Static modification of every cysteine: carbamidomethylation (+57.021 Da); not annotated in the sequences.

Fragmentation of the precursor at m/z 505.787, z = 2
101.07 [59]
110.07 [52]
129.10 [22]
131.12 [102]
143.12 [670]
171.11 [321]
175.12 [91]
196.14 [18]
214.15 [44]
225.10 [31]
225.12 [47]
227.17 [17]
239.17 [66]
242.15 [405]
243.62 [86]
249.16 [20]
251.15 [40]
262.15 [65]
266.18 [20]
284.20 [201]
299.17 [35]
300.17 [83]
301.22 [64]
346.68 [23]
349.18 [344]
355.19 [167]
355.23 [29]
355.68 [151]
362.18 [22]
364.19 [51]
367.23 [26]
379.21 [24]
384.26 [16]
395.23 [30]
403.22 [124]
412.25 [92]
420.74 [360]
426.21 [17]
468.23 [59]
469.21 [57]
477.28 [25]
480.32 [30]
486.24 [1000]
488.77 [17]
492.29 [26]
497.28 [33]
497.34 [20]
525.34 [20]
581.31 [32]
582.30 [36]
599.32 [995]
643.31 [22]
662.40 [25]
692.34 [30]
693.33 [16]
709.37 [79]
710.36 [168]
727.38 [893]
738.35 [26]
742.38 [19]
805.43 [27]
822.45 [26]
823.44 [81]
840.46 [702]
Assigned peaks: 175.12 y1; 262.15 y2; 349.18 y3; 486.24 y4; 243.62 y4²⁺; 599.32 y5; 300.17 y5²⁺; 727.38 y6; 364.19 y6²⁺; 840.46 y7; 420.74 y7²⁺; 477.28 y8²⁺; 171.11 b2; 284.20 b3; 412.25 b4; 525.34 b5; 662.40 b6; 468.23 y4-H2O; 469.21 y4-NH3; 581.31 y5-H2O; 582.30 y5-NH3; 709.37 y6-H2O; 710.36 y6-NH3; 355.19 y6-H2O²⁺; 355.68 y6-NH3²⁺; 822.45 y7-H2O; 823.44 y7-NH3; 266.18 b3-H2O; 395.23 b4-NH3; 143.12 a2; 384.26 a4; 497.34 a5; 497.28 precursor-NH3²⁺; 214.15 int. LQ-CO; 225.10 int. HS; 227.17 int. IL; 242.15 int. LQ; 251.15 int. IH; 355.23 int. ILQ; 379.21 int. QIH; 492.29 int. LQIH; 101.07 imm Q; 110.07 imm H
Matches:
1. GILQIHSSR | 0.99
PTMs: none
Elemental formula: C43H75N15O13
Theoretical neutral mass: 1009.5669 Da
Explained intensity: 91%
Bond coverage: 8 of 8
Protein match: non-specific serine/threonine protein kinase (Fjoh_4008, A5FCQ4)
Protein positions: 335-343
Organism: Flavobacterium johnsoniae
Observed mass: 1009.559 Da
Residues whose order the peaks leave open: none

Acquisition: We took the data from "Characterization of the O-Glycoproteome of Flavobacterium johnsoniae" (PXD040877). The material is from Flavobacterium johnsoniae UW101. Sample details: strain: UW101; material: soluble fraction; extract: SDS-PAGE gel bands, trypsin digest. Peptides were generated by digestion with trypsin. The instrument in this experiment was Orbitrap Fusion Lumos.